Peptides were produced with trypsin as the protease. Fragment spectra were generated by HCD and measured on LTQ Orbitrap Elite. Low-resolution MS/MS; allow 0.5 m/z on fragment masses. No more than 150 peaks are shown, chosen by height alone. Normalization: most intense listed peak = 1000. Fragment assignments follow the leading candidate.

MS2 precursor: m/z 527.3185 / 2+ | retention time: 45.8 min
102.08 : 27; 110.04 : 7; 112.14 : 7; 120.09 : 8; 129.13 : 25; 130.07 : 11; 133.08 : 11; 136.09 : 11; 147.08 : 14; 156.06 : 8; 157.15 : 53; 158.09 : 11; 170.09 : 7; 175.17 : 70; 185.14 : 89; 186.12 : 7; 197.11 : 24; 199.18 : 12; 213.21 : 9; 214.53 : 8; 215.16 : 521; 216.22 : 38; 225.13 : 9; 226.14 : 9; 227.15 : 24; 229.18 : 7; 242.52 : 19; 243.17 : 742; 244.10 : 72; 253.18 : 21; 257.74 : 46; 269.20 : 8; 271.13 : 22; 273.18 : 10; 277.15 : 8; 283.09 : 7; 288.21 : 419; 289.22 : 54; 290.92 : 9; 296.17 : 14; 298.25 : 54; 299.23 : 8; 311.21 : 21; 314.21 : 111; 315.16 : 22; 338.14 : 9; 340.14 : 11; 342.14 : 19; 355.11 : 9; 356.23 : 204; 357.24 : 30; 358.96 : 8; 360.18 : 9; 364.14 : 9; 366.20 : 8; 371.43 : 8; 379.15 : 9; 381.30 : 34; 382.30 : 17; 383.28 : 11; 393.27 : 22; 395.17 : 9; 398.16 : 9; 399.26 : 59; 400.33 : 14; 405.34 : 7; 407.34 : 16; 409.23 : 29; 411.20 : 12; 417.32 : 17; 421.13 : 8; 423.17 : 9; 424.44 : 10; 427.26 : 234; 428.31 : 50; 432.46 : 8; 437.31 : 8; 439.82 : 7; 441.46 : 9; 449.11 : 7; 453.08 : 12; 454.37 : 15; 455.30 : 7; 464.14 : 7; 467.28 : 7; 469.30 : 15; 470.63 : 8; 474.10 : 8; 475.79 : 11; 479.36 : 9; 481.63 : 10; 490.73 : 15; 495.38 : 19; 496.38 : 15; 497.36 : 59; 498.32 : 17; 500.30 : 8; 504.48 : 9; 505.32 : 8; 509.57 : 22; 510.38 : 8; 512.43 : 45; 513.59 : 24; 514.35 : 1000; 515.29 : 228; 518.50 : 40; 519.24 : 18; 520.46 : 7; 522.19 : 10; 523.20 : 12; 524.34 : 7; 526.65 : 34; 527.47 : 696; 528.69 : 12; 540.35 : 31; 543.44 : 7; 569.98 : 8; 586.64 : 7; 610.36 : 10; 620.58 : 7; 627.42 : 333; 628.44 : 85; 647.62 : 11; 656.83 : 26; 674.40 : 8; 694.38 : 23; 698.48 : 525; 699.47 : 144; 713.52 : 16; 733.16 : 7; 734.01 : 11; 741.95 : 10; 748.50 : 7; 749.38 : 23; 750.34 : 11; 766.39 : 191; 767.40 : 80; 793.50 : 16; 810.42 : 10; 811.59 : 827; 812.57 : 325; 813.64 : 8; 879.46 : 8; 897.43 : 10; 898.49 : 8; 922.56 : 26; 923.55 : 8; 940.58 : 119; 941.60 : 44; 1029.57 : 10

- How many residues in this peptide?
  9 residues.

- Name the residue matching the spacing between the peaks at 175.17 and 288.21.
  Between the peaks lies a gap of 113.04, matching leucine or isoleucine (L/I), for which the residue mass is 113.08.

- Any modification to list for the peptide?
  No, none to report.

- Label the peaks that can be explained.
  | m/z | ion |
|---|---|
| 175.17 | y1 |
| 288.21 | y2 |
| 514.35 | y4 |
| 257.74 | y4++ |
| 627.42 | y5 |
| 314.21 | y5++ |
| 698.48 | y6 |
| 811.59 | y7 |
| 940.58 | y8 |
| 243.17 | b2 |
| 356.23 | b3 |
| 427.26 | b4 |
| 540.35 | b5 |
| 766.39 | b7 |
| 157.15 | y1-H2O |
| 271.13 | y2-NH3 |
| 497.36 | y4-NH3 |
| 922.56 | y8-H2O |
| 409.23 | b4-H2O |
| 215.16 | a2 |
| 512.43 | a5 |
| 518.50 | prec-H2O++ |
| 357.24 | b3 13C |
| 428.31 | b4 13C |
| 498.32 | y4-NH3 13C |
| 515.29 | y4 13C |
| 628.44 | y5 13C |
| 699.47 | y6 13C |
| 767.40 | b7 13C |
| 812.57 | y7 13C |
| 923.55 | y8-H2O 13C |
| 941.60 | y8 13C |

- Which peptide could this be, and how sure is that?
  LELAIPELR - 99%

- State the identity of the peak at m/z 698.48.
  m/z 698.48 corresponds to y6, i.e. the last 6 residues (AIPELR), charge 1+.